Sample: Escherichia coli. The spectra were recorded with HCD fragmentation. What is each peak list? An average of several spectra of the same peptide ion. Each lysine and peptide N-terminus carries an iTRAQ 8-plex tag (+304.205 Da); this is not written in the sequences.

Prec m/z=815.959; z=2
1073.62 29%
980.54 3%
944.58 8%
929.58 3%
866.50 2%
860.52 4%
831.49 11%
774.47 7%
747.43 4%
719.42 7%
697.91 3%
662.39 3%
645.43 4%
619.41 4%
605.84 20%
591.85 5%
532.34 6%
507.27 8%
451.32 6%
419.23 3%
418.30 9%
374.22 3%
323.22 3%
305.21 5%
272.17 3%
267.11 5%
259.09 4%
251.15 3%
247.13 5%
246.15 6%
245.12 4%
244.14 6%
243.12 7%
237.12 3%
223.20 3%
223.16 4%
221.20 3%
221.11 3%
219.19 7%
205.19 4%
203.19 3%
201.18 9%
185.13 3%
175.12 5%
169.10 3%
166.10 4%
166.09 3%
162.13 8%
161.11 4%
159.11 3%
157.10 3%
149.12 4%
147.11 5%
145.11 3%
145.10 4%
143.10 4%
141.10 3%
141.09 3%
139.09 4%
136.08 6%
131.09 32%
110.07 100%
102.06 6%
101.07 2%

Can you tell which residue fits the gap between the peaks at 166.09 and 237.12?
The separation is 71.03, consistent with alanine (A) at residue mass 71.04.

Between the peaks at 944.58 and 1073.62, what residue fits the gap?
The spacing comes out at 129.04. That corresponds to glutamate (E), residue mass 129.04.

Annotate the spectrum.
166.09 y1 +F, 237.12 y2 +A, 418.30 b1 +L, 532.34 b2 +N, 645.43 b3 +L, 774.47 b4 +E, 831.49 b5 +G, 944.58 b6 +L, 1073.62 b7 +E, 605.84 b8 2+ +H, 662.39 b9 2+ +I, 697.91 b10 2+ +A, 185.13 IA internal, 223.16 HI-CO internal, 251.15 HI internal, 267.11 EH internal, 102.06 imm E, 110.07 imm H, 305.21 tag ion

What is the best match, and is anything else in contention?
- LNLEGLEHIAAF | firm

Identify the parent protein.
Glutathione S-transferase GstA (gstA, P0A9D2), residues 170 to 181.